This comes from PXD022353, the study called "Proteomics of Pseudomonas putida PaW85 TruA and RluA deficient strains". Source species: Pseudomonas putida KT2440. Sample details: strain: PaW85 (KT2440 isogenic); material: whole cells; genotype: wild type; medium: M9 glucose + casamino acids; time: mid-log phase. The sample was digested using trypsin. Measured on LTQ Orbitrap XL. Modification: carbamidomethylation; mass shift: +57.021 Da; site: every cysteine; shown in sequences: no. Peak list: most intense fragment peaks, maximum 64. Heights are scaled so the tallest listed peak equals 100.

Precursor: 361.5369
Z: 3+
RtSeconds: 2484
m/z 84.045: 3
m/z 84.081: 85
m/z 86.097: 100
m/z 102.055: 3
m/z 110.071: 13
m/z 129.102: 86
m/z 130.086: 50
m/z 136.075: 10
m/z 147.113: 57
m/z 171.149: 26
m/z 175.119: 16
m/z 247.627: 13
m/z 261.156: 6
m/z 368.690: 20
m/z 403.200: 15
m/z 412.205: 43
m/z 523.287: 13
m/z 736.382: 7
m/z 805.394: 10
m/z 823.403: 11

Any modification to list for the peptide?
No modification to report.

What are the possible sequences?
HRAELESLK
Estimated confidence: firm
Alternative assignments: none

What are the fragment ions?
84.05  immonium E-H2O
84.08  immonium K-NH3
86.10  immonium L/I
102.06  immonium E
110.07  immonium H
129.10  y1-H2O
130.09  y1-NH3
147.11  y1
247.63  b4 2+
368.69  b6 2+
403.20  b7-H2O 2+
412.21  b7 2+
805.39  b7-H2O
823.40  b7